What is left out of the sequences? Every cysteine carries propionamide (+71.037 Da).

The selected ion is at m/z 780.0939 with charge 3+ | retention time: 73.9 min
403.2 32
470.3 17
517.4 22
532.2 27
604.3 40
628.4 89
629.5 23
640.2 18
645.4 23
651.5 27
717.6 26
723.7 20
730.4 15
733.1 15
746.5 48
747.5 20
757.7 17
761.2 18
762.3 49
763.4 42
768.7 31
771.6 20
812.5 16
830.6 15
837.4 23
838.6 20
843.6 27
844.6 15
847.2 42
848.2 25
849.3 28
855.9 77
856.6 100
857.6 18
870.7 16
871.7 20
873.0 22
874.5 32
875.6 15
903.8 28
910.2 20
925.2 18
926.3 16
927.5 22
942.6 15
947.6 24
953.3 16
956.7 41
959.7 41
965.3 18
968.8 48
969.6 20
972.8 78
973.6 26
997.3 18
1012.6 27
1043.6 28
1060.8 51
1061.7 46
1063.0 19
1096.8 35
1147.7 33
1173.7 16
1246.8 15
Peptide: GTKDILPPETILWQTIEGQAK
Estimated probability: 99%
Chemical formula: C106H172N26O33
Calculated mass: 2337.2580 Da
Mass error: +0.8 ppm
Share of listed intensity explained: 34%
Cleavages seen: 10 of 20
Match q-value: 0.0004
Measured neutral mass: 2337.260 Da
Order not fixed by the main ion series: G1-L6, P7-I11, Q19-A20
What each peak is:
- 403.2: y4
- 532.2: y5
- 645.4: y6
- 746.5: y7
- 874.5: y8
- 1173.7: y10
- 855.9: y15^2+
- 628.4: b6
- 640.2: b12^2+
- 733.1: b13^2+
- 997.3: b18^2+
- 1096.8: b20^2+
- 959.7: b17-H2O^2+
- 968.8: b17^2+ or y17^2+
- 1060.8: y9 or b19^2+
- 629.5: b6 isotope
- 747.5: y7 isotope
- 875.6: y8 isotope

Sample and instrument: Conditions of this sample: run type: fraction series; organism: Methanosaeta and Candidatus Velamenicoccus archaeovorus (enrichment culture); material: cells; medium: methanogenic medium with limonene as carbon source; extract: 10 000 S pellet (10kS cells); fraction: gel slice 02. Enzyme used for proteolysis: trypsin. Recorded with CID fragmentation (instrument: LTQ Orbitrap Velos). Fragment masses are of low resolution, good to about 0.5 m/z.